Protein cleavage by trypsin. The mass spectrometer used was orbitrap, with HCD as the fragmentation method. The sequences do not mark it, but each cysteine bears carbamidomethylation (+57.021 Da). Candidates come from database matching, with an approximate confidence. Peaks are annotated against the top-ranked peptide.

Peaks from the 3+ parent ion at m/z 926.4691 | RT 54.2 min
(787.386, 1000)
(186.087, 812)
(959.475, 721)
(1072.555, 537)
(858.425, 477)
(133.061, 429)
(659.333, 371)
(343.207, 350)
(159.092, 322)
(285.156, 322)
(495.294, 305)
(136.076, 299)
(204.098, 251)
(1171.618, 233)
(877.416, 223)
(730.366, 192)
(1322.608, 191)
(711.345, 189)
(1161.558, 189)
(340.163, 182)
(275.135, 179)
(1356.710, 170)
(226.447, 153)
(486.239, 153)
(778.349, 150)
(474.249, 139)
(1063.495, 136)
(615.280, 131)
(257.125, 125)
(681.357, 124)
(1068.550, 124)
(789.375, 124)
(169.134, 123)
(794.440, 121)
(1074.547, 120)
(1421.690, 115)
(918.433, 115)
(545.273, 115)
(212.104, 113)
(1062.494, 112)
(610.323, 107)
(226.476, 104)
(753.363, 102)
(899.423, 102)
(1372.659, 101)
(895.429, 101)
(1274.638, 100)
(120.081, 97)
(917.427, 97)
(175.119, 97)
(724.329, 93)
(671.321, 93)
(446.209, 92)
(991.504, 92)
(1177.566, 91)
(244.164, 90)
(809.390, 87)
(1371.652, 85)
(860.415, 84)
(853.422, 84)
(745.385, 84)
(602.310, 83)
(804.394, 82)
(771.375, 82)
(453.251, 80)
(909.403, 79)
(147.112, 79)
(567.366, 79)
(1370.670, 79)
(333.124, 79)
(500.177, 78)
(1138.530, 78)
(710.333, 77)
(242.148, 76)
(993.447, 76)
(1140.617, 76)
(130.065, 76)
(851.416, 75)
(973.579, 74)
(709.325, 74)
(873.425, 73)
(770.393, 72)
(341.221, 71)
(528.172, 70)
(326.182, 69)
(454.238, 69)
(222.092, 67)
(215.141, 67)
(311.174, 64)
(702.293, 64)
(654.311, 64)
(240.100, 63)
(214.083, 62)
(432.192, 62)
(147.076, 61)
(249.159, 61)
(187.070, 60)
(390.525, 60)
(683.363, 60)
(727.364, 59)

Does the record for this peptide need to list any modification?
Yes, this peptide carries oxidation on M13.

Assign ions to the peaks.
y1 +R	175.119
y3 +PA	343.207
y4 +M	474.249
y5 +Q	602.310
y6 +G	659.333
y7 +A	730.366
y8 +G	787.386
y9 +A	858.425
y10 +T	959.475
y11 +L	1072.555
y12 +V	1171.618
y14 +GQ	1356.710
b2 +AN	186.087
b3 +V	285.156
b5 +PA	453.251
b7 +SM	671.321
b8 +V	770.393
b9 +E	899.423
b10 +Y	1062.494
b11 +V	1161.558
b12 +I	1274.638
b13 +M(ox)	1421.690
y3-NH3	326.182
b8-NH3	753.363
int LT	215.141
int AGQ	257.125
int M(ox)GQ	333.124
int QVL	341.221
int M(ox)GQV	432.192
int IM(ox)GQ	446.209
int PASMV	486.239
int PASMVE	615.280
immonium Y	136.076
b10 13C	1063.495

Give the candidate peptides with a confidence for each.
ANVPASMVEYVIM(ox)GQVLTAGAGQMPAR (0.99)

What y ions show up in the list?
y1, y3, y4, y5, y6, y7, y8, y9, y10, y11, y12 and y14.

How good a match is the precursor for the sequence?
Taking 926.4643 as the calculated m/z, the error equals +5.2 ppm.

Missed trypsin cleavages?
No.